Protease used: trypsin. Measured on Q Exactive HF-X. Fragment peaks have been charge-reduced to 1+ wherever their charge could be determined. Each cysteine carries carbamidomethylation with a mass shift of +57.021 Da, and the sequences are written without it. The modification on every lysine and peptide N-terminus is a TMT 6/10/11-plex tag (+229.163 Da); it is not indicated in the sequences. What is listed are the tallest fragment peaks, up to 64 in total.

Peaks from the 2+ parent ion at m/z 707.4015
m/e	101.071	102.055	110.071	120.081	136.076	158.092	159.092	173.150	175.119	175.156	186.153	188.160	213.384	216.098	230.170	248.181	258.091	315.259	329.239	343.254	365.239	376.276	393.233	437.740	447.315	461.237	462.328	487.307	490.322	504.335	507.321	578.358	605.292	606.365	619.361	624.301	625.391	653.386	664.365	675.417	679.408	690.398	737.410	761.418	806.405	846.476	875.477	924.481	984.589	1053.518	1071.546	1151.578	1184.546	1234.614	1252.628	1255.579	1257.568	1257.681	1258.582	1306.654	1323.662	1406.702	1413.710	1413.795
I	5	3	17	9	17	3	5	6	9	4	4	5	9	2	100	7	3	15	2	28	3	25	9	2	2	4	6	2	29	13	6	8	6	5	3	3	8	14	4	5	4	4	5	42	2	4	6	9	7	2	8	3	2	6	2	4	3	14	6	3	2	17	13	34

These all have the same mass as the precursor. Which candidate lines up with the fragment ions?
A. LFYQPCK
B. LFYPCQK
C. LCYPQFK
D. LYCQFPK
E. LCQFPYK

The answer is B, LFYPCQK.

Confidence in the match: 99%
Fragment assignments:
immonium Q 101.07
immonium F 120.08
immonium Y 136.08
tag ion 230.17
a1 315.26
b1 343.25
y1 376.28
a2 462.33
y2-NH3 487.31
b2 490.32
y2 504.34
a3 625.39
b3 653.39
y3 664.37
y4 761.42
y5 924.48
y6 1071.55
parent 1413.80